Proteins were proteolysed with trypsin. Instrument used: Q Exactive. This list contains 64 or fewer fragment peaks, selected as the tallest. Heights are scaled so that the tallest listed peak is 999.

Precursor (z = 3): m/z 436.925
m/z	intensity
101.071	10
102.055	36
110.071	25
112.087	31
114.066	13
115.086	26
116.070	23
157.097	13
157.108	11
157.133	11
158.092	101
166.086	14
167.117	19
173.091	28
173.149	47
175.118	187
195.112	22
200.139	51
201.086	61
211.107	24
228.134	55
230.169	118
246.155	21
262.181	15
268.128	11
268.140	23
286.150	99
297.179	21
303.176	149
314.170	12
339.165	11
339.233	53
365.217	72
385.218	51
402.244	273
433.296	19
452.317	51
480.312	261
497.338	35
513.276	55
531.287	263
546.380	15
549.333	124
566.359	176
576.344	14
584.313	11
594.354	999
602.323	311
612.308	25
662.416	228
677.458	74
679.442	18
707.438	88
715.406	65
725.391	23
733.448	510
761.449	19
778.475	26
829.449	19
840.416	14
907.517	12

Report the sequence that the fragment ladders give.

Precursor m/z 436.925 at 3+ works out to 1307.753 Da neutral mass.

y ions, from the C-terminus, starting at water plus a proton (19.018):
y1 175.118: +156.100 = R
y2 246.155: +71.037 = A
y3 303.176: +57.021 = G
y4 402.244: +99.068 = V
y5 531.287: +129.043 = E
y6 602.323: +71.036 = A
y7 715.406: +113.083 = L/I
y8 829.449: +114.043 = N
Subtracting the last y ion from MH+: 479.31 = possibly H + L/I, after taking off the terminal +229.16

b series, reading in from the N-terminus, initial value a proton (1.007):
b2 480.312: +479.305 = possibly H + L/I, after taking off the terminal +229.16
b3 594.354: +114.042 = N
b4 707.438: +113.084 = L/I
b5 778.475: +71.037 = A
b6 907.517: +129.042 = E

From these steps alone: <479.305>NLAEVGAR. L is written for L/I.

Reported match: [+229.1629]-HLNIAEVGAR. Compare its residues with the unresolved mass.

479.305 Da is [+229.1629]-HL, whose residues add up to 479.306.
The whole peptide comes to 1307.751 Da, against 1307.753 measured.

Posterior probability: 99%
Fragment annotation: {"594.354": "b3", "602.323": "y6", "402.244": "y4", "531.287": "y5", "480.312": "b2", "175.118": "y1", "566.359": "a3", "303.176": "y3", "230.169": "tag ion", "158.092": "y1-17", "286.150": "y3-17", "707.438": "b4", "715.406": "y7", "201.086": "internal-AE", "513.276": "y5-18", "228.134": "internal-LN", "339.233": "a1", "200.139": "internal-LN-28", "385.218": "y4-17", "452.317": "a2", "102.055": "imm. E", "112.087": "imm. R-17", "173.091": "internal-AE-28", "778.475": "b5", "110.071": "imm. H", "246.155": "y2", "829.449": "y8", "761.449": "b5-17", "679.442": "a4", "576.344": "b3-18", "157.097": "internal-VG", "907.517": "b6", "314.170": "internal-IAE", "584.313": "y6-18", "157.108": "y1-18"}